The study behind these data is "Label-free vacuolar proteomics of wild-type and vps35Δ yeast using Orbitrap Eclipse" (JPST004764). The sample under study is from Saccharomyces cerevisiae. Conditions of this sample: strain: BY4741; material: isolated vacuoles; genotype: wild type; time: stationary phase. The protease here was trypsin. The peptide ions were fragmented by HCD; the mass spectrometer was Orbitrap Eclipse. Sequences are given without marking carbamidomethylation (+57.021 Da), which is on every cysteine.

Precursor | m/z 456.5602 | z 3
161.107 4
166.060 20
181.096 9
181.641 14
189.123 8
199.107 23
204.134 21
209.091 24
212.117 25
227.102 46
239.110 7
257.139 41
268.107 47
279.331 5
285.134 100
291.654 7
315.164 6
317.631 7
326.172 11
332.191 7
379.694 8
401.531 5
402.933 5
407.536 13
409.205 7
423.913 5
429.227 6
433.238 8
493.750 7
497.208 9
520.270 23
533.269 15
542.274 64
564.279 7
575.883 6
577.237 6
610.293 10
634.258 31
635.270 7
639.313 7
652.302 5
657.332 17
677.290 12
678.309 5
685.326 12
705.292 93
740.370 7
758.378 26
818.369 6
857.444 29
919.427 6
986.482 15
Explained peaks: 204.134 = y_2, 332.191 = y_3, 433.238 = y_4, 520.270 = y_5, 657.332 = y_6, 758.378 = y_7, 379.694 = y_7^2, 857.444 = y_8, 429.227 = y_8^2, 986.482 = y_9, 493.750 = y_9^2, 542.274 = y_10^2, 407.536 = y_11^3, 285.134 = b_2, 610.293 = b_5, 315.164 = y_3-NH3, 639.313 = y_6-H2O, 740.370 = y_7-H2O, 533.269 = y_10-H2O^2, 257.139 = a_2, 199.107 = internal PE-CO, 209.091 = internal PE-H2O, 227.102 = internal PE, 326.172 = internal PEV, 564.279 = internal PEVTH
Candidates: {"FHPEVTHSTQGK": "very strong, 99%"}
Elemental formula: C60H90N18O19
Calculated monoisotopic mass: 1366.6630 Da
Species: Saccharomyces cerevisiae
Precursor neutral mass: 1366.659 Da
Order not shown by the fragments: G11-K12